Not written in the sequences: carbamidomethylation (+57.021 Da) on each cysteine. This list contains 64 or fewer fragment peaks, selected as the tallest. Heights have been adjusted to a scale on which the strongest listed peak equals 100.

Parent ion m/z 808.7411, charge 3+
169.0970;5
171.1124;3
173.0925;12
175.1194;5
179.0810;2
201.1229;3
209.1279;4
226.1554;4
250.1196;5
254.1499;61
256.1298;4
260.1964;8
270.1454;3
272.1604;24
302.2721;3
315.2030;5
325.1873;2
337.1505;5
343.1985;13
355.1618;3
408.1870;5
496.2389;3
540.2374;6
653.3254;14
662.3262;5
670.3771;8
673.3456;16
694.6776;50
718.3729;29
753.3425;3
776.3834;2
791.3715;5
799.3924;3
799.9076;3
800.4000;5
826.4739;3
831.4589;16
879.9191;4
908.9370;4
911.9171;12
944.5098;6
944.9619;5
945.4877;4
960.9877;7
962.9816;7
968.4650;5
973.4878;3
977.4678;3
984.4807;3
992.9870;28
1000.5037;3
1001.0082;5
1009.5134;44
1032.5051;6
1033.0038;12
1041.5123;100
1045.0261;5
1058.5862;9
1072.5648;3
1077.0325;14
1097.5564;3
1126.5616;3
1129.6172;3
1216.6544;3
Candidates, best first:
1) ATVAPPATEQEQEVM[Oxidation]RPPSEIK - fairly high, 90%
Theoretical neutral mass: 2423.2002 Da | Precursor mass error: +0.5 ppm | Cleavages seen: 8 of 21 | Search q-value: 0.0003 | Protein: Pyruvate dehydrogenase (PDH, D8LEK3) | Organism: Ectocarpus siliculosus | Order not fixed by the main ion series: A1-T2, P6-A7, T8-M15, P17-E20, I21-K22
Peak assignments: y2 = 260.1964, y6 = 670.3771, y7 = 826.4739, y15²⁺ = 908.9370, y17²⁺ = 992.9870, y18²⁺ = 1041.5123, y19²⁺ = 1077.0325, y20²⁺ = 1126.5616, b2 = 173.0925, b3 = 272.1604, b4 = 343.1985, y17-CH4SO²⁺ = 960.9877, y17-NH3²⁺ = 984.4807, y18-CH4SO²⁺ = 1009.5134, y18-H2O²⁺ = 1032.5051, y18-NH3²⁺ = 1033.0038, y19-CH4SO²⁺ = 1045.0261, b3-H2O = 254.1499, b4-H2O = 325.1873, a4 = 315.2030, int(AP) = 169.0970, int(VA) = 171.1124, int(TV) = 201.1229, int(PAT) = 270.1454, int(PPATE) = 496.2389

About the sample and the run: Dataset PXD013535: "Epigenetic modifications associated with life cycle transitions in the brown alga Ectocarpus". Sample: Ectocarpus siliculosus. The sample: strain: Ec32; material: histones from isolated nuclei; extract: acid-extracted histones, SDS-PAGE gel band, protease digest. The protease here was trypsin. The mass spectrometer used was Q Exactive HF-X, with HCD as the fragmentation method.